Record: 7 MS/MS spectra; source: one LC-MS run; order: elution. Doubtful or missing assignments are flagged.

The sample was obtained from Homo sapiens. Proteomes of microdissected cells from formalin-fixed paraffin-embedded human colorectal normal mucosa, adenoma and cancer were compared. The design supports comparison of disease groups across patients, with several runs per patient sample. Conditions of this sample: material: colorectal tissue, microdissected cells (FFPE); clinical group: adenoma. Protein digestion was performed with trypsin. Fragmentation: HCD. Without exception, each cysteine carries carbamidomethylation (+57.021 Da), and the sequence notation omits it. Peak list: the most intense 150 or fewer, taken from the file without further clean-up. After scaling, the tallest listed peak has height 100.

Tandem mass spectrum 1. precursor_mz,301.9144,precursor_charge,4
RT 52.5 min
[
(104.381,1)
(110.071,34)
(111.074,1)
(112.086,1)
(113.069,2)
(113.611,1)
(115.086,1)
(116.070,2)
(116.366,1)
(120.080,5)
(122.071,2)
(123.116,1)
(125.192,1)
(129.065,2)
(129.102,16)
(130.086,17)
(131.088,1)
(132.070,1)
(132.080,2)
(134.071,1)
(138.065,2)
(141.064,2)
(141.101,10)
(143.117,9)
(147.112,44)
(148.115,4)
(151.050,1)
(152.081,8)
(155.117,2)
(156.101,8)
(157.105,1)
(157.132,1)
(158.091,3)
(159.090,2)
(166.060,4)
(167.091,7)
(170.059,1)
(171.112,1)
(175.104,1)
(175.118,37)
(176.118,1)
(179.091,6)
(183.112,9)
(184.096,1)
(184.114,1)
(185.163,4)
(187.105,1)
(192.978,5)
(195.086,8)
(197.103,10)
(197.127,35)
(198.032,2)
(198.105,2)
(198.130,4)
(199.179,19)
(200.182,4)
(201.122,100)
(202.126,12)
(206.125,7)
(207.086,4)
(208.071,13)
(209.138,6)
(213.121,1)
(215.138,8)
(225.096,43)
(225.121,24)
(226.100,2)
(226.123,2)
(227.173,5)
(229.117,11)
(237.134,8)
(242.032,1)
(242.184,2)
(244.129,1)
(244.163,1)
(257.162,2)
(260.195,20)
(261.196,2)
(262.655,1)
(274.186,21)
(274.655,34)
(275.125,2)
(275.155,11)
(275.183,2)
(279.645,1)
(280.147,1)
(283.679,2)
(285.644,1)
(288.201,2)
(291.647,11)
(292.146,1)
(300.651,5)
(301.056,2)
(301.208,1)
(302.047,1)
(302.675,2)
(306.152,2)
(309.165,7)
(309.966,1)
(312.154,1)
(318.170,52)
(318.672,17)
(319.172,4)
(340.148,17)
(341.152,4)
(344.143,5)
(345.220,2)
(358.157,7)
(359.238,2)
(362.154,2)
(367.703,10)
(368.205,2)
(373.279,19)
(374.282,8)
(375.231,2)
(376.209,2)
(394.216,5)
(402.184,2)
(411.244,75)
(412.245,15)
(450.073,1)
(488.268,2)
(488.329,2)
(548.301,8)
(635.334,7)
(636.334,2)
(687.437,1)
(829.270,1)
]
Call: ELDLVSHHVR
How sure: 99%
Formula: C52H85N17O16
Observed mass: 1203.628 Da
Assigned peaks: y3 = 411.244, y5++ = 318.170, y1 = 175.118, y4++ = 274.655, immonium H = 110.071, b2-H2O = 225.121, y2 = 274.186, b3-H2O = 340.148, y5++ 13C = 318.672, y3 13C = 412.245, y4++ 13C = 275.155, y6++ = 367.703, a2 = 215.138, y4 = 548.301, y5-H2O++ = 309.165, y5 = 635.334, y3++ = 206.125, b3 = 358.157, internal SHH-H2O = 344.143, y3-NH3 = 394.216, y5++ 13C2 = 319.172, b3-H2O 13C = 341.152, y1-NH3 = 158.091, y6++ 13C = 368.205, internal SHH = 362.154, b2-H2O 13C = 226.123, y5 13C = 636.334, y2-NH3 = 257.162, immonium H 13C = 111.074, immonium R-NH3 = 112.086

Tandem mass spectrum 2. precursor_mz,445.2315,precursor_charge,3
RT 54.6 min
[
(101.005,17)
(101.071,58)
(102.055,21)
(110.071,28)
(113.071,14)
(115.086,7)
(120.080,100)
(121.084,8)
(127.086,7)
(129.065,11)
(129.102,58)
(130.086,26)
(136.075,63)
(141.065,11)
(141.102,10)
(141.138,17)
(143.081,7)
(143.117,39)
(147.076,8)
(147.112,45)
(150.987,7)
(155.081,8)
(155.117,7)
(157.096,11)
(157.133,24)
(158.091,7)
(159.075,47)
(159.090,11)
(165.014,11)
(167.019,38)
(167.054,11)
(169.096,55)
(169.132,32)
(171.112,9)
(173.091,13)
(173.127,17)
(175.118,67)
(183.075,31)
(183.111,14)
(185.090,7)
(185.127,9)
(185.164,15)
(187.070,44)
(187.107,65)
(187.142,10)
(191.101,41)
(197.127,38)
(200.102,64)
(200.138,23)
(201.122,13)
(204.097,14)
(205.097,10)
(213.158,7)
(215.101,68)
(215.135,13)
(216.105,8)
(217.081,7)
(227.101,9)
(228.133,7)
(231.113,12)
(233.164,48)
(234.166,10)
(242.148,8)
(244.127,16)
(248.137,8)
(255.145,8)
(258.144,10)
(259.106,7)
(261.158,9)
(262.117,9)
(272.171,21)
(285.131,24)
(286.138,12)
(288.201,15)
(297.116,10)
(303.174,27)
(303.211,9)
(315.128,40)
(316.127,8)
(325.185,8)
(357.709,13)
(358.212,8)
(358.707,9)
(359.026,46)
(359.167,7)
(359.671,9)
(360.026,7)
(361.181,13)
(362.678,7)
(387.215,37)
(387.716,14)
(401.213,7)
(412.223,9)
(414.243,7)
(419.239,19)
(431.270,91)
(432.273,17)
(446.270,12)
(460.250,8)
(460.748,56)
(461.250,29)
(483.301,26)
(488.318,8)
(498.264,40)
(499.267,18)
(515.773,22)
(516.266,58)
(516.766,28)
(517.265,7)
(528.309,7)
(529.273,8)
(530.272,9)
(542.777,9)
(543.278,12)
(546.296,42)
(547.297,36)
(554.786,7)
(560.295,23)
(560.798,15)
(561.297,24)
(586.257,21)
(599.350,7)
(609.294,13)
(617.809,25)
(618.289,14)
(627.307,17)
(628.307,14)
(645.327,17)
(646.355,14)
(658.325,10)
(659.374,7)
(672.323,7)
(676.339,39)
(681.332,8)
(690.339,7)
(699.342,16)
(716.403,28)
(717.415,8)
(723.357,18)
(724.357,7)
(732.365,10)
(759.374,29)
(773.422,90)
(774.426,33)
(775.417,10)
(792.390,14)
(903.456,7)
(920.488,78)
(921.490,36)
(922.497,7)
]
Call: VDAQFGGIDQRK
How sure: 99%
Formula: C57H92N18O19
Observed mass: 1332.673 Da
Assigned peaks: immonium F = 120.080, y3 = 431.270, y7 = 773.422, y8 = 920.488, b2 = 215.101, a2 = 187.107, y1-H2O = 129.102, y9-NH3++ = 516.266, immonium Q = 101.071, y8++ = 460.748, y1 = 147.112, y4 = 546.296, internal DAQ = 315.128, y7++ = 387.215, y8 13C = 921.490, y7 13C = 774.426, y8++ 13C = 461.250, y6 = 716.403, y9-NH3++ 13C = 516.766, y1-NH3 = 130.086, y11++ = 617.809, y10++ = 560.295, y9-H2O++ = 515.773, y3 13C = 432.273, y10++ 13C = 560.798, y7++ 13C = 387.716, b6 = 618.289, y11-NH3++ = 609.294, b3 = 286.138, a3 = 258.144, internal FGG = 262.117, y6++ = 358.707, y2 = 303.211, immonium F 13C = 121.084, y4-NH3 = 529.273, b2 13C = 216.105, y5 = 659.374, y9-NH3++ 13C2 = 517.265, y3-NH3 = 414.243, y8-NH3 = 903.456, internal GGI = 228.133, y8 13C2 = 922.497

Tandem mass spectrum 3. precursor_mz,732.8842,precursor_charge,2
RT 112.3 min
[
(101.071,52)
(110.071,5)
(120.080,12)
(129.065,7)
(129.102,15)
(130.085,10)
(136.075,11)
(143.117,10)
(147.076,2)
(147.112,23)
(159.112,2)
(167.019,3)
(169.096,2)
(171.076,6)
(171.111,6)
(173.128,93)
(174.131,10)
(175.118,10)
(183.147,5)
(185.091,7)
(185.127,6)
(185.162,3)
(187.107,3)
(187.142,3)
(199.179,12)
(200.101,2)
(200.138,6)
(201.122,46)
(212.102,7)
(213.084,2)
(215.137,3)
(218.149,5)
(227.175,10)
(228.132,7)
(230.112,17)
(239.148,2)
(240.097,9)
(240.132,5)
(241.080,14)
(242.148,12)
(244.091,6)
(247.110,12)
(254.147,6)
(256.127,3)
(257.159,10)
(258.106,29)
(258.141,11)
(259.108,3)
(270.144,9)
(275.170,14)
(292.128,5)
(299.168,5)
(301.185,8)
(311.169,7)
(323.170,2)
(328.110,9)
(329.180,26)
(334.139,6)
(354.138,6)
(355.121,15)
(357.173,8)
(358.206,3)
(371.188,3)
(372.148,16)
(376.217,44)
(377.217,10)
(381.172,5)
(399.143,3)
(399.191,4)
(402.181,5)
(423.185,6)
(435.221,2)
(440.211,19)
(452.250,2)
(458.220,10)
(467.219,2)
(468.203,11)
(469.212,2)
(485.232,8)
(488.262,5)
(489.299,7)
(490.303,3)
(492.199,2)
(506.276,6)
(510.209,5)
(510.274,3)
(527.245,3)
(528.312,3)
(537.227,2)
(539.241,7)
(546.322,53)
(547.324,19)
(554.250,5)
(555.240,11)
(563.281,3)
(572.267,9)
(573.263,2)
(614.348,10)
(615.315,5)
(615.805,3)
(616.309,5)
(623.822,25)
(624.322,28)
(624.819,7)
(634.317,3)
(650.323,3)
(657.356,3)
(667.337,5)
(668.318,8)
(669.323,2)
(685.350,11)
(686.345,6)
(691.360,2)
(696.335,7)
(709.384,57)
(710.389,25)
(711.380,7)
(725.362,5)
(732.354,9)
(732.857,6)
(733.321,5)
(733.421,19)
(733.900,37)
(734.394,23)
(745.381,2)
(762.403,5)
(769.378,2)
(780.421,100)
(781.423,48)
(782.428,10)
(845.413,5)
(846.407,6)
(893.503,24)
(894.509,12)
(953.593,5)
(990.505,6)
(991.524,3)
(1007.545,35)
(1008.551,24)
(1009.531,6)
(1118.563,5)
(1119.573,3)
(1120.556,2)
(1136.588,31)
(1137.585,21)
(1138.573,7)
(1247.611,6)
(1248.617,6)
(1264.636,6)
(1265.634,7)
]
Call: SLQENIAYGLTQK
How sure: 99%
Formula: C64H105N17O22
Observed mass: 1463.754 Da
Assigned peaks: y7 = 780.421, a2 = 173.128, y6 = 709.384, y5 = 546.322, immonium Q = 101.071, y7 13C = 781.423, b2 = 201.122, y3 = 376.217, y9 = 1007.545, y10 = 1136.588, internal QE = 258.106, y11-H2O++ 13C = 624.322, b3 = 329.180, y11-H2O++ = 623.822, y6 13C = 710.389, y8 = 893.503, y9 13C = 1008.551, y1 = 147.112, y10 13C = 1137.585, b4-H2O = 440.211, y5 13C = 547.324, internal TQ = 230.112, internal QEN = 372.148, y1-H2O = 129.102, y2 = 275.170, internal LQ = 242.148, y8 13C = 894.509, b6 = 685.350, y2-NH3 = 258.141, immonium Y = 136.075, b5-NH3 = 555.240, a2 13C = 174.131, b4 = 458.220, internal GL-CO = 143.117, y2-H2O = 257.159, y3 13C = 377.217, y1-NH3 = 130.085, y7 13C2 = 782.428, b5 = 572.267, internal QE-H2O = 240.097, internal ENI = 357.173, internal LQEN = 485.232, a3 = 301.185, b6-NH3 = 668.318, y4 = 489.299, y11-H2O++ 13C2 = 624.819, b3-H2O = 311.169, internal NI = 228.132, y11 13C = 1265.634, internal TQ-H2O = 212.102, internal EN = 244.091, y11-NH3 13C = 1248.617, internal GL = 171.111, y11 = 1264.636, internal NI-CO = 200.138, internal QEN-H2O = 354.138, y11-NH3 = 1247.611, internal IA = 185.127, internal NIA = 299.168, b5-H2O = 554.250, internal AYG = 292.128, y7-H2O = 762.403, b6-H2O = 667.337, internal QE 13C = 259.108, a6 = 657.356, internal LQE = 371.188, internal LT-CO = 187.142, y3-H2O = 358.206, internal LT = 215.137, y5-H2O = 528.312, y4 13C = 490.303, b6-NH3 13C = 669.323, internal YGLT = 435.221

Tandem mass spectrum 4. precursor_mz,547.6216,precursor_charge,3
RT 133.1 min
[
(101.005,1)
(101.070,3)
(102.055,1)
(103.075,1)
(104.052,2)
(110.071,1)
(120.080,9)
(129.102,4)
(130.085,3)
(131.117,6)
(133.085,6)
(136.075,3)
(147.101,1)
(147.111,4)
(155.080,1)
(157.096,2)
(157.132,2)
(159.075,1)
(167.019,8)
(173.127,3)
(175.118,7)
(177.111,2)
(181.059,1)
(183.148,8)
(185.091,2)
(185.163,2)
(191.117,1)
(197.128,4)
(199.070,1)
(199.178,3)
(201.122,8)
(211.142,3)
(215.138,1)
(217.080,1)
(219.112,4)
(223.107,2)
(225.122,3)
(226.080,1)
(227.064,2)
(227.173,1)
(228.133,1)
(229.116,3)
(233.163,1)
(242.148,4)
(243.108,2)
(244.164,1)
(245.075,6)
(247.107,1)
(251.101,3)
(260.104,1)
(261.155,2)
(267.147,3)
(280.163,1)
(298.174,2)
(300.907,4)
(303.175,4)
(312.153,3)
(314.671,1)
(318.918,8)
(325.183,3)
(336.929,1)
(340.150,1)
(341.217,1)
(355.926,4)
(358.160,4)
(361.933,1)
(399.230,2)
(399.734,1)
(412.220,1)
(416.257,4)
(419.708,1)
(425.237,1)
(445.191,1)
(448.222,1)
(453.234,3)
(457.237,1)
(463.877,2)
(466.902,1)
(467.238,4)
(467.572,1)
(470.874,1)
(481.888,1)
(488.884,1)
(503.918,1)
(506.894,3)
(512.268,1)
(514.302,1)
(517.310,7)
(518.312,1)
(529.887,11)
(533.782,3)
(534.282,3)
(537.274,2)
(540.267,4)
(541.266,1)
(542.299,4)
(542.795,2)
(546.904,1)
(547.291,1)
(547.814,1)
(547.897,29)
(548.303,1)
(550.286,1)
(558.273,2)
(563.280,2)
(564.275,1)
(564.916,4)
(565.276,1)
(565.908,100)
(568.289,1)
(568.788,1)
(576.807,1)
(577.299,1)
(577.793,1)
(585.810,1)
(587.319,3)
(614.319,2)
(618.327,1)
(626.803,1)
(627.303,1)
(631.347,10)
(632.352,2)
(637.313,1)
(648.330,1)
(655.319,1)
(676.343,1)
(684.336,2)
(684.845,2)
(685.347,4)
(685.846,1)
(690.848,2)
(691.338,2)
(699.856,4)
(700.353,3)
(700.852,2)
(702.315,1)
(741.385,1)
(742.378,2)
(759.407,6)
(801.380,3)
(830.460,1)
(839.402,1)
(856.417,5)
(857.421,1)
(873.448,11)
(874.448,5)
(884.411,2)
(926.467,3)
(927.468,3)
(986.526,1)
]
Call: EDLLSPINQNTLQR
How sure: 99%
Formula: C69H117N21O25
Observed mass: 1639.843 Da
Assigned peaks: y7 = 873.448, y5 = 631.347, y1 = 175.118, y4 = 517.310, b2 = 245.075, y6 = 759.407, y7-NH3 = 856.417, y7 13C = 874.448, b5-H2O = 540.267, y3 = 416.257, y9++ = 542.299, b3 = 358.160, y2 = 303.175, y9-NH3++ = 533.782, y9-NH3++ 13C = 534.282, internal PIN = 325.183, b4-H2O = 453.234, immonium Q = 101.070, y5-NH3 = 614.319, b2-H2O = 227.064, y5 13C = 632.352, internal LSP = 298.174, y3-NH3 = 399.230, b5 = 558.273, y6-NH3 = 742.378, b3-H2O = 340.150, y10++ = 585.810, y7-NH3 13C = 857.421, y8 = 986.526, internal LSP-H2O = 280.163, y4 13C = 518.312, a2 = 217.080, internal SPIN = 412.220, a1 = 102.055, b6 = 655.319, y10-NH3++ = 577.299, b6-H2O = 637.313, internal QNTL = 457.237, b5-H2O 13C = 541.266, y10-H2O++ = 576.807

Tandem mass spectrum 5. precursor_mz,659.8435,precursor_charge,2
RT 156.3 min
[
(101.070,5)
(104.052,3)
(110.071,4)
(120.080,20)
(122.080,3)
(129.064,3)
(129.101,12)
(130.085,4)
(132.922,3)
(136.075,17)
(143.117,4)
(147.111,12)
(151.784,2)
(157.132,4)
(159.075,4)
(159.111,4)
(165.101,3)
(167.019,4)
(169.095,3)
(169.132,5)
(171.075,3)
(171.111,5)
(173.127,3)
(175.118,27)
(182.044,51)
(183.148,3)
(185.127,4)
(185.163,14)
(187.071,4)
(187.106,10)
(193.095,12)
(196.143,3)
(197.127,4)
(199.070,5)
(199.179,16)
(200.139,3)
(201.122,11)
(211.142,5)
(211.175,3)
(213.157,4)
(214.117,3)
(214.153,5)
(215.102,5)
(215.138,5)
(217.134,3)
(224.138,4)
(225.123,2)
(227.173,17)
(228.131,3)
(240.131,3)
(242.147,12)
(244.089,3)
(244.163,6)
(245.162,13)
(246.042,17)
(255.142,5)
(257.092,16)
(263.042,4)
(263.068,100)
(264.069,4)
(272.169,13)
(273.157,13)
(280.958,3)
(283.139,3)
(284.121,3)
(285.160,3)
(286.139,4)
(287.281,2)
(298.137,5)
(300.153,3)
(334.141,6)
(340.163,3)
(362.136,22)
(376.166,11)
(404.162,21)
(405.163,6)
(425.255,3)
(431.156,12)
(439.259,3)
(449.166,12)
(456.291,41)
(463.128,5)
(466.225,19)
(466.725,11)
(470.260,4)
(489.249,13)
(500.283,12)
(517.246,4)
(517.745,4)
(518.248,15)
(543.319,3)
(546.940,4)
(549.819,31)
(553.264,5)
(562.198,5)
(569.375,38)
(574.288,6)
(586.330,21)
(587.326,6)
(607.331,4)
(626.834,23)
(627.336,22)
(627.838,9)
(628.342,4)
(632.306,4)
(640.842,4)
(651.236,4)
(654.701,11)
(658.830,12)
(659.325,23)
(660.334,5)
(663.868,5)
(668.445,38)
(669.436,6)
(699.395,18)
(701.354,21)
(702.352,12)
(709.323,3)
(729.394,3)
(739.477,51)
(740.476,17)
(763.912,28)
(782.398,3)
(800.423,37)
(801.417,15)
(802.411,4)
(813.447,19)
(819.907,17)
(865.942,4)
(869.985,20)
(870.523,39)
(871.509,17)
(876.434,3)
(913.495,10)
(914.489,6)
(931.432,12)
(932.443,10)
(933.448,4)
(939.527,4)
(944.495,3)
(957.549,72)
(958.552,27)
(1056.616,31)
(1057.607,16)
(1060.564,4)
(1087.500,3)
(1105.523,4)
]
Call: DM[Oxidation]VSMAVLPLAR
How sure: 99%
Formula: C56H99N15O17S2
Observed mass: 1317.672 Da
Assigned peaks: b2 = 263.068, y9 = 957.549, y7 = 739.477, y4 = 456.291, y8 = 870.523, y6 = 668.445, y5 = 569.375, y10 = 1056.616, y9 13C = 958.552, y1 = 175.118, b3 = 362.136, y7 13C = 740.476, b4-H2O = 431.156, b4 = 449.166, a3 = 334.141, b2-CH4SO = 199.070, b5-H2O = 562.198, b3-CH4SO = 298.137, b2 13C = 264.069, b6 = 651.236, y9-H2O = 939.527, y4-NH3 = 439.259, immonium M = 104.052

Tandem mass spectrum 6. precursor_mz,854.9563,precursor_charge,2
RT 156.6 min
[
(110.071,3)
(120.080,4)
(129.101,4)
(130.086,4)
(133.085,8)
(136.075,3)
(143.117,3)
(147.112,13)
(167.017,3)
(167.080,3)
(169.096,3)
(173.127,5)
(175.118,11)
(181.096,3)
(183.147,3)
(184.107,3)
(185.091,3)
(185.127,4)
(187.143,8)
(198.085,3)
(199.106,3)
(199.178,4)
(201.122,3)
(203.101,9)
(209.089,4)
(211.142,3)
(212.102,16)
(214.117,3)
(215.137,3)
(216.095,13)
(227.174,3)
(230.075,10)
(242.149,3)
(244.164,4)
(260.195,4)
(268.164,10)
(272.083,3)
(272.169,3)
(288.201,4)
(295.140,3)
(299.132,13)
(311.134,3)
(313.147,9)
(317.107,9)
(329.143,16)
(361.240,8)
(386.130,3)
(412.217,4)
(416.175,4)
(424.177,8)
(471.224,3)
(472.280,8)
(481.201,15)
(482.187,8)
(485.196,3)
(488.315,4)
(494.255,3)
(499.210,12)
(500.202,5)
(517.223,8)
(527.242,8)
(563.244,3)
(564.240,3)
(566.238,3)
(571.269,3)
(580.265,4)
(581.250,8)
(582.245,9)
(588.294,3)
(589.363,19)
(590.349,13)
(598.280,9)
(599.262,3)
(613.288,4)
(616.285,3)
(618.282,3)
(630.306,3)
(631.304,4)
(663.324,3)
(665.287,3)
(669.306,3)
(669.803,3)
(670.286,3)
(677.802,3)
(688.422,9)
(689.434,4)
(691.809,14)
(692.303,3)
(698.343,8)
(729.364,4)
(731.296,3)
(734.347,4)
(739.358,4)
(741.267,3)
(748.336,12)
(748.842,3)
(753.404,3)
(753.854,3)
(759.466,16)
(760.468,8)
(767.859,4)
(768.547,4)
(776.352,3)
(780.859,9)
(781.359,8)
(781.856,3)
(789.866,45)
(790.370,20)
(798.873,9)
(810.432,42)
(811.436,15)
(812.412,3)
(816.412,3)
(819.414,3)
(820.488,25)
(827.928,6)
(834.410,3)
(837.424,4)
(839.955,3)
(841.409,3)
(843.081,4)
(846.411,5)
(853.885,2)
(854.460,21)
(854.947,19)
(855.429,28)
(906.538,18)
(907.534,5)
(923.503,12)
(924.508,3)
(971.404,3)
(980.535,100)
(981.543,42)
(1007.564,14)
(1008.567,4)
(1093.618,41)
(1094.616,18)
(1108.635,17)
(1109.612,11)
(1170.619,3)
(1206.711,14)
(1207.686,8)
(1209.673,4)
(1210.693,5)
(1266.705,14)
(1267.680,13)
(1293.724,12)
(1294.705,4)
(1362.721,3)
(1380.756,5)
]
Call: VN[Deamidated]NSSLIGLGYTQTLK
How sure: 80%
Could also be: VNN[Deamidated]SSLIGLGYTQTLK (confidence 20%)
Observed mass: 1707.898 Da
Assigned peaks for the leading candidate: y9 = 980.535, y7 = 810.432, y9 13C = 981.543, y10 = 1093.618, p++ = 854.947, y10 13C = 1094.616, b3 = 329.143, y7 13C = 811.436, y11 = 1206.711, y1 = 147.112, y5 = 590.349, y8 = 923.503, y12 = 1293.724, internal N[Deamidated]NS = 317.107, b6-H2O = 598.280, y3 = 361.240, y4-NH3 = 472.280, y13 = 1380.756, y1-H2O = 129.101, b4 = 416.175, y2 = 260.195, y1-NH3 = 130.086, b7 = 729.364, y6 = 753.404, b5-H2O = 485.196, b6 = 616.285, a6 = 588.294, b3-H2O = 311.134, y8 13C = 924.508, b6-NH3 = 599.262, immonium Y = 136.075

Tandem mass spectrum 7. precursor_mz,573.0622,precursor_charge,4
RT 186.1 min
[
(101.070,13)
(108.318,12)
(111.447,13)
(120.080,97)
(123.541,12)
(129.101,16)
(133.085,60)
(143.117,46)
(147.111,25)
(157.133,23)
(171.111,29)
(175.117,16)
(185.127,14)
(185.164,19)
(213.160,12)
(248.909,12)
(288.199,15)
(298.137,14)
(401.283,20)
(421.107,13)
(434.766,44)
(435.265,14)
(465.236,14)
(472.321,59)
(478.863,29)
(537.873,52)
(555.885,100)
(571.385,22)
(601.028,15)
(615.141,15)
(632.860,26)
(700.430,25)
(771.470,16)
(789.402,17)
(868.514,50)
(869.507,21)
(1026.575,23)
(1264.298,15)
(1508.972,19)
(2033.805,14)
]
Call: AVIGM[Oxidation]TAGATGAFVGTPAEVALIR
How sure: 90%
Formula: C101H169N27O31S
Observed mass: 2288.220 Da
Assigned peaks: immonium F = 120.080, y4 = 472.321, y8 = 868.514, a2 = 143.117, y8++ = 434.766, b2 = 171.111, y6 = 700.430, internal AL-CO = 157.133, y10 = 1026.575, y5 = 571.385, y3 = 401.283, y1 = 175.117, y7 = 771.470, y2 = 288.199, internal AL = 185.127, internal PAE = 298.137, y8++ 13C = 435.265